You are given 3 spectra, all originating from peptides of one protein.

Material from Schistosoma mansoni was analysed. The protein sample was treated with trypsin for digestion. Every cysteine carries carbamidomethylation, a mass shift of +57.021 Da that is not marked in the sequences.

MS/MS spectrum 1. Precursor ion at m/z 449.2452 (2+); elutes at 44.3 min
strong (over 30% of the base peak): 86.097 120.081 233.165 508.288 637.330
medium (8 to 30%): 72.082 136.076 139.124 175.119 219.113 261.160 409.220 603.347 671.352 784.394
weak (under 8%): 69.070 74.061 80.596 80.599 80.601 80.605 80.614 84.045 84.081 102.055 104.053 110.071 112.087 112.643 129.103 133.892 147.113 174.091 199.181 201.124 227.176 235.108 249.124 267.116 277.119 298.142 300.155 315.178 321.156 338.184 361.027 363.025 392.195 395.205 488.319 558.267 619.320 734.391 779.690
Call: LFEVAYR
Confidence: very high
Fragment matches: y1 175.119 | y2 338.184 | y3 409.220 | y4 508.288 | y5 637.330 | y6 784.394 | b2 261.160 | y2-NH3 321.156 | y3-NH3 392.195 | y5-H2O 619.320 | a2 233.165 | AY internal 235.108 | FE-CO internal 249.124 | FE internal 277.119 | EVA internal 300.155 | V immonium 72.082 | E-H2O immonium 84.045 | L/I immonium 86.097 | E immonium 102.055 | R-NH3 immonium 112.087 | F immonium 120.081 | Y immonium 136.076

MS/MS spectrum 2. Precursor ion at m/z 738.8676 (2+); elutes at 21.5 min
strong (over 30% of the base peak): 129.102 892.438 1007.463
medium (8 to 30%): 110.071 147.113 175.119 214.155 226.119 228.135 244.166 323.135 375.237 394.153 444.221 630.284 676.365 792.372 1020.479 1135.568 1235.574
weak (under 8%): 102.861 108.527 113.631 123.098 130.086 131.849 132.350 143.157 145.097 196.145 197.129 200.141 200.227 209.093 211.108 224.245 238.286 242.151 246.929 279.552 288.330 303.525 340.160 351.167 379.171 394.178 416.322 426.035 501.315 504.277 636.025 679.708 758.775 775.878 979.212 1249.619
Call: LNNKDSETAESIR
Confidence: very high
Fragment matches: y1 175.119 | y3 375.237 | y4 504.277 | y6 676.365 | y8 892.438 | y9 1007.463 | y10 1135.568 | y11 1249.619 | b2 228.135 | b2-NH3 211.108 | a2 200.141

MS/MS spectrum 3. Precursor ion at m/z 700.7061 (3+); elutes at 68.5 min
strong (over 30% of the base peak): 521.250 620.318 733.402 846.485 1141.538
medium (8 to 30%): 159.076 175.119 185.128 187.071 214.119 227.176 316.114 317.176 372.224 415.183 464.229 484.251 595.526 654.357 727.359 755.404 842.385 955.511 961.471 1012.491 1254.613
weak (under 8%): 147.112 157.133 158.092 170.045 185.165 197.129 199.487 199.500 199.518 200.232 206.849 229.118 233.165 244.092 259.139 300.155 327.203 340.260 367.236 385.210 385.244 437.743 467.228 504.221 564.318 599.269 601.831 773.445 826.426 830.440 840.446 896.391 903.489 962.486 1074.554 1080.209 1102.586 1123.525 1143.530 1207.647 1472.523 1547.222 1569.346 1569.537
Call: DAEVKPSDIGEIILVGGMTR
Confidence: very high
Fragment matches: y1 175.119 | y4 464.229 | y5 521.250 | y6 620.318 | y7 733.402 | y8 846.485 | b2 187.071 | b3 316.114 | b4 415.183 | b7 727.359 | b8 842.385 | b10 1012.491 | b11 1141.538 | b12 1254.613 | y1-NH3 158.092 | y2-NH3 259.139 | y5-NH3 504.221 | y11-H2O²⁺ 564.318 | b11-H2O 1123.525 | a2 159.076 | II internal 227.176 | EV internal 229.118 | AEV internal 300.155 | IIL internal 340.260 | PSDIGE internal 599.269
Probably co-isolated: VNIIMVAEGAIDR, charge 2, m/z 700.88; its peaks: b2 214.119 | b3 327.203 | y8 830.440 | y9 961.471 | y10 1074.554

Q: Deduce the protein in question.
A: Putative heat shock protein 70 (Hsp70) (A0A3Q0KK62).

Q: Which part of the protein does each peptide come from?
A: DAEVKPSDIGEIILVGGMTR (349-368), LNNKDSETAESIR (599-611), LFEVAYR (624-630).

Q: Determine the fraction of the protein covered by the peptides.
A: 40 of its 653 residues (6%).